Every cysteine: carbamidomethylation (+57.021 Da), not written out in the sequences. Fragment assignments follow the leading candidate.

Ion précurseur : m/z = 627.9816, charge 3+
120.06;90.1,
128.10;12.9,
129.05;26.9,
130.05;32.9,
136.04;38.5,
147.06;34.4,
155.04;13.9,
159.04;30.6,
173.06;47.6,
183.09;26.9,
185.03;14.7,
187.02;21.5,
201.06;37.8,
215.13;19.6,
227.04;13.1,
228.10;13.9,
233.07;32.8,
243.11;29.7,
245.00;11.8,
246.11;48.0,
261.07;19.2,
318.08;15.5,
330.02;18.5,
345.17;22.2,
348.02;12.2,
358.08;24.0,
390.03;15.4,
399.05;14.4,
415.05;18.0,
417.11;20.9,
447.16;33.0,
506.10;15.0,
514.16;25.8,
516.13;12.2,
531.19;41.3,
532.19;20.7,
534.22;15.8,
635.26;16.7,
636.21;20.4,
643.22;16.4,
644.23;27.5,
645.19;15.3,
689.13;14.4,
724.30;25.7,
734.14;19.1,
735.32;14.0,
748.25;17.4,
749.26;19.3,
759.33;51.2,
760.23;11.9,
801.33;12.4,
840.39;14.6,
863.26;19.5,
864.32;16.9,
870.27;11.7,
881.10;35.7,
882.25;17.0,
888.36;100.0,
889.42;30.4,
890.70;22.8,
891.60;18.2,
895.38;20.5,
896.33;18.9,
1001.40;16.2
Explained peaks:
- 888.36: y7
- 120.06: F immonium
- 759.33: y6
- 246.11: y2
- 173.06: a2 or y3^2
- 531.19: y4
- 136.04: Y immonium
- 201.06: b2
- 147.06: y1
- 159.04: W immonium
- 889.42: y7 isotope
- 644.23: y5
- 514.16: b5-18 or y4-17
- 724.30: y12^2
- 345.17: y3
- 417.11: b4-18
- 863.26: b8-18
- 330.02: b3-18
- 1001.40: y8
- 645.19: y5 isotope
- 228.10: y2-18
- 348.02: b3
- 760.23: y6 isotope
Top hit: EAFSPYGEIEDIWVVK
Estimated confidence: firm, 99%
Modifications: none | Calculated monoisotopic mass: 1880.9196 Da | Backbone bonds with an ion: 11 of 15 | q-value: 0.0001 | Protein match: RE70333p (cg1316, Q9VZE4) | Position in protein: 45-60

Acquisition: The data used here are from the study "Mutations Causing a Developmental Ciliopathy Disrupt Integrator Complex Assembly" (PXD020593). The study covers Drosophila melanogaster and Homo sapiens. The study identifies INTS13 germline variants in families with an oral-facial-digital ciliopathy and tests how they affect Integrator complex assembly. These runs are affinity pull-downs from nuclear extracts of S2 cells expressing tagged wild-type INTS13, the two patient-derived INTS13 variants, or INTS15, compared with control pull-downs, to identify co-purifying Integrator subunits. The sample: strain: S2. The proteins were cleaved with trypsin. The mass spectrometer used for acquisition was Orbitrap Fusion. Fragment masses are of low resolution, good to about 0.5 m/z.